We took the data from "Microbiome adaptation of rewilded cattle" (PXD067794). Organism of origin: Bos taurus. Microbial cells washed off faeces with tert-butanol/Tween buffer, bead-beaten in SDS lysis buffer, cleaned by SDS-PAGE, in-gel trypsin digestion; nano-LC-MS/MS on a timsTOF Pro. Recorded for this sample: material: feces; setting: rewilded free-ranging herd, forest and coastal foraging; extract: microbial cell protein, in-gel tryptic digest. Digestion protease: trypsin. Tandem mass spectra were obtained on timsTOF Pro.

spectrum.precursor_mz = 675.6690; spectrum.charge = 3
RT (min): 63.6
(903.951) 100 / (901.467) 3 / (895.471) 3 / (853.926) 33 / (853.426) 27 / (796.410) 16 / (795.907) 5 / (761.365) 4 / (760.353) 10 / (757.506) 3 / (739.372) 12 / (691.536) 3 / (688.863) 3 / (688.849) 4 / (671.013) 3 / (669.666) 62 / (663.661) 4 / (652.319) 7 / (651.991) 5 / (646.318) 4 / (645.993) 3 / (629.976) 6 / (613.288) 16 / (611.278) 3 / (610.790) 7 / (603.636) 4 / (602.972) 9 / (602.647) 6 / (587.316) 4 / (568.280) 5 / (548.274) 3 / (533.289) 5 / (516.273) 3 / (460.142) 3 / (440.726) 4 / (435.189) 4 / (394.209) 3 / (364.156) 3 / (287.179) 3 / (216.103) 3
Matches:
- AFTDLTRPYSLFS(+27.99)YSTK (confidence 35%)
- AFTDLTRPYSLFSYS(+27.99)TK (confidence 35%)
- AFTDLTRPYSLFSYST(+27.99)K (confidence 20%)
The peaks do not settle the modification site.
From protein: Mucosal pentraxin (MPTX, Q3T166); Location: 58-74; Precursor neutral mass: 2023.985 Da
Explained peaks (first sequence): 394.209: b7-H2O 2+, 435.189: b4, 548.274: b5, 568.280: b10-NH3 2+, 602.972: y15 3+, 610.790: y10 2+, 613.288: y5, 651.991: y16 3+, 669.666: prec-H2O 3+, 688.849: y11 2+, 739.372: y12 2+, 760.353: y6, 795.907: y13 2+, 853.426: y14 2+, 853.926: y14 2+ isotope, 903.951: y15 2+